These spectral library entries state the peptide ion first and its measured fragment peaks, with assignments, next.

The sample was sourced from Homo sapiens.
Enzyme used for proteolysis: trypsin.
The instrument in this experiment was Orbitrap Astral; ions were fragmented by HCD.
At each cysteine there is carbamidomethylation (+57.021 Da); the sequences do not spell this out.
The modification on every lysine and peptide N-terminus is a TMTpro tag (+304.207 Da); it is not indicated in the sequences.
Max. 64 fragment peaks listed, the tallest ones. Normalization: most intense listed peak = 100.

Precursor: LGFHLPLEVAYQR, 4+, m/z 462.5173
(110.071, 42) H immonium;
(136.076, 30) Y immonium;
(175.118, 17) y1;
(183.148, 15) int(LP-CO);
(211.144, 28) int(LP);
(230.128, 34);
(258.123, 25);
(274.687, 9);
(286.149, 10) y2-NH3;
(292.129, 8) int(YQ);
(303.178, 16) y2;
(305.212, 18) intact tag;
(340.185, 33) int(PLE);
(359.170, 9);
(366.229, 20);
(380.225, 100) b4^2;
(388.286, 8);
(418.297, 8) b1;
(422.770, 11);
(436.767, 43) b5^2;
(451.320, 34);
(453.752, 21);
(466.240, 67) y3;
(474.198, 12);
(475.321, 10) b2;
(485.293, 9) b6^2;
(520.251, 9) y4-NH3;
(537.276, 57) y4;
(541.842, 19) b7^2;
(542.336, 12);
(566.347, 18);
(594.393, 9) a3;
(606.359, 31) b8^2;
(622.386, 35) b3;
(636.341, 26) y5;
(649.370, 11);
(653.177, 9);
(655.889, 15) b9^2;
(665.344, 13);
(667.391, 35);
(668.629, 9);
(678.892, 9);
(679.137, 9);
(682.391, 17);
(682.641, 56);
(682.893, 36);
(688.392, 9);
(699.385, 8);
(758.586, 8);
(759.449, 35) b4;
(763.376, 13);
(771.906, 9);
(822.238, 11);
(827.345, 10);
(843.270, 9);
(846.463, 10);
(872.533, 25) b5;
(884.063, 9);
(904.027, 8);
(924.460, 11);
(946.358, 15);
(958.288, 12);
(1043.792, 12);
(1164.622, 11)
Confidence: 0.99

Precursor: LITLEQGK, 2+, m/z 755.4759
(110.070, 23);
(120.080, 19);
(230.169, 58);
(233.182, 44);
(273.174, 21);
(298.174, 24);
(304.225, 32);
(305.215, 32) intact tag;
(312.181, 23);
(380.219, 27);
(384.839, 20);
(408.731, 28);
(417.741, 30);
(418.298, 100) b1;
(451.320, 43) y1;
(452.249, 32);
(461.253, 20);
(480.757, 41);
(508.343, 25) y2;
(531.386, 19) b2;
(544.358, 31);
(545.268, 27);
(550.776, 24);
(557.303, 20);
(562.355, 31);
(583.296, 20);
(588.403, 28);
(592.357, 22);
(606.855, 32);
(612.875, 23);
(619.307, 27);
(620.024, 21);
(628.352, 27);
(632.428, 39) b3;
(636.398, 56) y3;
(656.345, 42);
(676.394, 20);
(723.423, 19);
(737.357, 18);
(765.443, 40) y4;
(777.436, 23);
(806.983, 18);
(817.514, 19);
(869.508, 26);
(874.558, 39) b5;
(935.504, 65);
(938.901, 35);
(939.106, 56);
(979.576, 34) y6;
(1002.631, 22);
(1036.042, 35);
(1071.050, 20);
(1077.564, 42);
(1109.903, 31);
(1133.295, 20);
(1134.544, 22);
(1264.326, 26);
(1285.664, 29);
(1349.826, 33);
(1353.810, 47);
(1354.846, 28);
(1355.834, 42);
(1389.722, 19);
(1864.068, 25)
Confidence: 0.99

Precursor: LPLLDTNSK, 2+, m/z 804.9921
(110.071, 23);
(136.075, 8);
(138.054, 7);
(155.080, 6);
(159.091, 7);
(211.144, 8);
(230.169, 14);
(233.180, 9);
(287.187, 6);
(304.228, 15);
(305.215, 35) intact tag;
(323.223, 17);
(376.251, 7);
(390.304, 62) a1;
(404.280, 24);
(406.253, 6);
(418.298, 100) b1;
(419.262, 7);
(432.275, 6);
(439.259, 6);
(442.194, 7);
(451.320, 29) y1;
(471.366, 6);
(489.734, 6);
(503.259, 7);
(508.344, 6);
(515.357, 7) b2;
(517.364, 7);
(525.373, 5);
(538.353, 23) y2;
(550.385, 6);
(574.400, 6);
(601.064, 10);
(666.011, 6);
(710.529, 6);
(717.469, 6);
(729.867, 6);
(748.413, 18);
(752.902, 7);
(753.439, 17) y4;
(764.368, 11);
(770.046, 12);
(791.336, 7);
(809.141, 11);
(823.745, 11);
(849.442, 15);
(862.438, 13);
(868.475, 10) y5;
(967.143, 8);
(967.557, 9);
(975.523, 8);
(1022.524, 6);
(1034.483, 10);
(1041.859, 9);
(1043.215, 7);
(1081.520, 6);
(1090.545, 7);
(1152.850, 7);
(1174.654, 7) y8-NH3;
(1191.687, 40) y8;
(1222.961, 9);
(1356.042, 8);
(1448.842, 7);
(1451.828, 6)
Confidence: 0.98

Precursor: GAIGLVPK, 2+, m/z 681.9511
(230.170, 15);
(233.180, 7);
(244.166, 2);
(305.212, 11) intact tag;
(362.237, 9) b1;
(373.218, 2);
(375.248, 3);
(387.234, 4);
(388.236, 6);
(388.286, 3);
(391.246, 3);
(392.247, 5);
(402.188, 4);
(405.276, 8) a2;
(418.278, 2);
(432.277, 2);
(433.273, 32) b2;
(435.263, 2);
(440.285, 2);
(451.319, 12) y1;
(487.301, 2);
(502.294, 2);
(518.358, 4) a3;
(538.308, 2);
(546.356, 19) b3;
(548.371, 100) y2;
(553.343, 2);
(557.354, 2);
(566.052, 3);
(576.735, 2);
(603.376, 19) b4;
(618.814, 2);
(619.368, 2);
(629.425, 3);
(634.373, 2);
(647.440, 9) y3;
(649.923, 3);
(660.418, 9);
(672.958, 2);
(688.465, 6) a5;
(699.935, 2);
(716.459, 48) b5;
(732.424, 2);
(787.533, 2) a6;
(798.951, 2);
(815.530, 50) b6;
(817.548, 7) y5;
(823.607, 5);
(841.483, 2);
(848.518, 3);
(880.948, 4);
(894.700, 3);
(930.629, 3) y6;
(944.582, 3);
(945.548, 2);
(959.169, 4);
(1022.012, 5);
(1073.649, 2);
(1133.894, 2);
(1144.707, 2);
(1202.776, 5);
(1204.769, 3);
(1205.769, 6);
(1207.777, 5)
Confidence: 0.99